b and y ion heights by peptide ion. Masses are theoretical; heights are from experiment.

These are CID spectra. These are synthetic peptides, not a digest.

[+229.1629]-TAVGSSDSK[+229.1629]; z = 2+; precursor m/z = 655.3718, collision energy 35
331.218		13 [b1]
376.276		6 [y1]
402.255		25 [b2]
463.308		100 [y2]
501.323		30 [b3]
558.345		10 [b4]
578.335		8 [y3]
645.377		19 [b5]
665.367		6 [y4]
732.409		2 [b6]
752.399		9 [y5]
809.420		46 [y6]
847.436		80 [b7]
908.489		20 [y7]
934.468		4 [b8]
979.526		20 [y8]

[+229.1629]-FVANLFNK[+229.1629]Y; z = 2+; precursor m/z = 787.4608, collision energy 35
377.239		44 [b1]
476.307		44 [b2]
539.339		19 [y2]
547.344		29 [b3]
653.382		28 [y3]
661.387		40 [b4]
696.924		100 [b8++]
774.471		36 [b5]
800.450		44 [y4]
913.534		20 [y5]
921.540		22 [b6]
1027.577		39 [y6]
1035.583		15 [b7]
1098.615		60 [y7]
1197.683		42 [y8]

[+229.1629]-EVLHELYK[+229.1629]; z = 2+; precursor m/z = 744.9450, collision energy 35
354.716		1 [b4++]
359.213		42 [b1]
376.276		49 [y1]
419.237		1 [b5++]
458.281		57 [b2]
459.766		7 [y5++]
475.779		8 [b6++]
516.308		5 [y6++]
539.339		49 [y2]
557.311		2 [b7++]
565.842		7 [y7++]
571.365		75 [b3]
652.423		66 [y3]
708.424		39 [b4]
781.466		63 [y4]
837.467		52 [b5]
918.525		100 [y5]
950.551		34 [b6]
1031.609		53 [y6]
1113.614		31 [b7]
1130.677		36 [y7]

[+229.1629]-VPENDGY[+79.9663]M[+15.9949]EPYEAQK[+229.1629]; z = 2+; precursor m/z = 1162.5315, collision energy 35
329.239		12 [b1]
376.276		15 [y1]
504.334		8 [y2]
555.334		12 [b3]
575.371		24 [y3]
669.377		8 [b4]
704.414		13 [y4]
784.404		100 [b5]
841.425		3 [b6]
867.477		2 [y5]
885.368		3 [y12++]
949.889		6 [y13++]
964.530		68 [y6]
998.416		70 [y14++]
1084.455		11 [b7]
1093.573		10 [y7]
1231.490		4 [b8]
1240.608		7 [y8]
1360.533		18 [b9]
1457.586		1 [b10]
1483.638		2 [y9]
1540.659		77 [y10]
1620.649		8 [b11]
1655.686		5 [y11]
1749.692		13 [b12]
1769.729		6 [y12]
1820.729		5 [b13]
1898.772		11 [y13]
1948.787		8 [b14]
1995.824		47 [y14]

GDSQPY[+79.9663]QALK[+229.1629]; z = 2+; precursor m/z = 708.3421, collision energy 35
376.276		14 [y1]
388.146		3 [b4]
489.360		7 [y2]
514.773		100 [y6++]
560.397		6 [y3]
578.802		5 [y7++]
622.318		5 [y8++]
679.831		5 [y9++]
688.456		5 [y4]
856.287		2 [b7]
927.324		3 [b8]
931.485		2 [y5]
1028.538		44 [y6]
1040.408		6 [b9]

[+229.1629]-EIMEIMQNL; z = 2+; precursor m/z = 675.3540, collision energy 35
246.145		11 [y2]
359.213		2 [b1]
374.203		20 [y3]
472.297		6 [b2]
505.244		30 [y4]
603.337		11 [b3]
618.328		33 [y5]
732.380		21 [b4]
747.371		5 [y6]
845.464		100 [b5]
878.411		3 [y7]
976.505		58 [b6]
1104.563		41 [b7]

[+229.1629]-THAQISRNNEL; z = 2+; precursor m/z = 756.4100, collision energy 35
331.218		18 [b1]
390.732		2 [b5++]
434.248		2 [b6++]
468.277		21 [b2]
489.230		3 [y4]
512.298		17 [b7++]
539.314		21 [b3]
569.320		9 [b8++]
591.305		12 [y10++]
626.341		39 [b9++]
645.331		9 [y5]
667.372		39 [b4]
690.863		100 [b10++]
732.363		29 [y6]
780.457		24 [b5]
845.448		17 [y7]
867.489		8 [b6]
973.506		26 [y8]
1023.590		3 [b7]
1044.543		35 [y9]
1137.633		2 [b8]
1181.602		41 [y10]

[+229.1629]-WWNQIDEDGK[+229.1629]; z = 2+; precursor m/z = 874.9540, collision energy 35
376.276		8 [y1]
416.250		24 [b1]
433.297		100 [y2]
548.324		12 [y3]
574.293		5 [y8++]
602.329		13 [b2]
677.367		53 [y4]
716.372		16 [b3]
792.394		28 [y5]
844.430		26 [b4]
905.478		16 [y6]
957.514		18 [b5]
1033.536		7 [y7]
1072.541		63 [b6]
1147.579		22 [y8]
1201.584		10 [b7]
1316.611		78 [b8]
1333.659		27 [y9]
1373.632		3 [b9]

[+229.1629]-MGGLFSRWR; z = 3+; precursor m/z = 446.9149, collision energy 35
159.089		1 [imm. W]
175.119		16 [y1]
302.669		3 [y4++]
361.198		25 [y2]
376.204		12 [y5++]
418.232		10 [b2]
432.746		22 [y6++]
475.254		54 [b3]
489.767		85 [y8++]
582.813		39 [b8++]
588.338		100 [b4]
604.331		7 [y4]
735.406		19 [b5]
751.400		1 [y5]
822.438		3 [b6]

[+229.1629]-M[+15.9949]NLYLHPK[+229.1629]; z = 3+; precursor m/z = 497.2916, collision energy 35
237.168		5 [y2++]
305.697		9 [y3++]
362.239		2 [y4++]
376.276		17 [y1]
377.206		7 [b1]
443.771		14 [y5++]
473.328		100 [y2]
491.249		14 [b2]
509.273		21 [b6++]
557.799		5 [b7++]
604.333		17 [b3]
610.387		7 [y3]
723.471		1 [y4]
767.396		10 [b4]
880.480		29 [b5]